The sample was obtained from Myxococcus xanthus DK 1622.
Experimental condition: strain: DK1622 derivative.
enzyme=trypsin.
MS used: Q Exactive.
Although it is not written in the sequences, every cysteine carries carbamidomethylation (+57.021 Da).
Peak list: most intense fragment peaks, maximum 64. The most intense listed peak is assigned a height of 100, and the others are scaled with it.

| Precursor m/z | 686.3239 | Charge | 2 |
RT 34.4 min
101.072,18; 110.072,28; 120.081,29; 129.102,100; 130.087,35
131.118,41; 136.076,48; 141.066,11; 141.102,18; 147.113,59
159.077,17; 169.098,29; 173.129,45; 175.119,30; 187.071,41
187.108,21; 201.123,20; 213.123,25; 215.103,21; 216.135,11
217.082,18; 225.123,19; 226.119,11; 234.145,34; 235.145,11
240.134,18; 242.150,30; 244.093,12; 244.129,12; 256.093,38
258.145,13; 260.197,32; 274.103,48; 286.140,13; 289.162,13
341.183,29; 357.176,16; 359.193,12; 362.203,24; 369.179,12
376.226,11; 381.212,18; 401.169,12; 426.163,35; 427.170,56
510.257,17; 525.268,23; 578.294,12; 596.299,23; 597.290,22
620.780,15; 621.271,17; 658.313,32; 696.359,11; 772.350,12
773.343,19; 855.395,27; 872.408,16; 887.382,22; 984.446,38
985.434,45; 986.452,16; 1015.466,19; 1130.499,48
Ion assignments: {"147.113": "y1+", "234.145": "y2+", "381.212": "y3+", "510.257": "y4+", "772.350": "y6+", "887.382": "y7+", "1015.466": "y8+", "1130.499": "y9+", "242.150": "b2+", "357.176": "b3+", "129.102": "y1-H2O+", "130.087": "y1-NH3+", "216.135": "y2-H2O+", "620.780": "y10-H2O++", "621.271": "y10-NH3++", "225.123": "b2-NH3+", "101.072": "immonium Q", "120.081": "immonium F"}
Best match: LQDKDFDEFSK
Conf.: very strong
Chemical formula: C61H90N14O22
Matched intensity: 32%
Bond coverage: 8 of 10
Protein: Phosphate/phosphite/phosphonate ABC transporter substrate-binding protein (MXAN_4560, Q1D3P5)
Location: 272-282
Residues the ladder does not order: L1-Q2, F6-D7
Likely co-fragmented peptide: ADSIECVAYSQK, 2+, precursor 685.82. Ions: b2+ 187.071, b3+ 274.103, y3+ 362.203, y4+ 525.268, y5+ 596.299, y8+ 984.446